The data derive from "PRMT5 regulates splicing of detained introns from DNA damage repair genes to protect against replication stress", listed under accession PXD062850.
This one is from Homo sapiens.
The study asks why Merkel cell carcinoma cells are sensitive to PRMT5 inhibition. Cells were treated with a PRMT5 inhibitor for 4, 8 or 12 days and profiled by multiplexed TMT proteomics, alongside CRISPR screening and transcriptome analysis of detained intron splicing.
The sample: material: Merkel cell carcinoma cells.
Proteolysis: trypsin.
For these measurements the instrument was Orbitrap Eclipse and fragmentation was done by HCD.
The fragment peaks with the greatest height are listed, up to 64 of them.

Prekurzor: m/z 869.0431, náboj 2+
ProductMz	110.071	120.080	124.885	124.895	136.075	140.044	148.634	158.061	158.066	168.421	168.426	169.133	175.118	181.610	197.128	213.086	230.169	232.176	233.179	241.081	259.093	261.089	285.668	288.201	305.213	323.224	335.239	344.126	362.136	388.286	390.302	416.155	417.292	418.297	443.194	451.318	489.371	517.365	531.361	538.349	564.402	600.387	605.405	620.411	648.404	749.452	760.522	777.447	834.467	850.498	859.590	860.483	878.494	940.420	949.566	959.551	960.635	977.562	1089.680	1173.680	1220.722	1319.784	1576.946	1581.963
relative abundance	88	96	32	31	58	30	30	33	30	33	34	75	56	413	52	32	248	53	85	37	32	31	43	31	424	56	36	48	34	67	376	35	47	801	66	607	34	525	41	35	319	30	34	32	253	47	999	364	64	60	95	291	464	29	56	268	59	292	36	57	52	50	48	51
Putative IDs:
1. (+304.21)-IVMETVPVLK(+304.21)	99%
Chemical formula: C68[13C]14H143N13[15N]4O20S
Theoretical neutral mass: 1736.0767 Da
Precursor error: -2.9 ppm
Protein match: NF-kappa-B essential modulator (IKBKG, Q9Y6K9)
Organism: Homo sapiens
Neutral mass: 1736.072 Da
Fragment annotation: [(169.133, "int(VP-CO)"), (197.128, "int(VP)"), (261.089, "int(ME)"), (305.213, "intact tag"), (344.126, "int(MET-H2O)"), (362.136, "int(MET)"), (390.302, "a1"), (418.297, "b1"), (451.318, "y1"), (489.371, "a2"), (517.365, "b2"), (564.402, "y2"), (620.411, "a3"), (648.404, "b3"), (749.452, "a4"), (760.522, "y4"), (777.447, "b4"), (850.498, "a5"), (859.590, "y5"), (860.483, "b5-H2O"), (878.494, "b5"), (949.566, "a6"), (959.551, "b6-H2O"), (960.635, "y6"), (977.562, "b6"), (1089.680, "y7"), (1173.680, "b8"), (1220.722, "y8"), (1319.784, "y9")]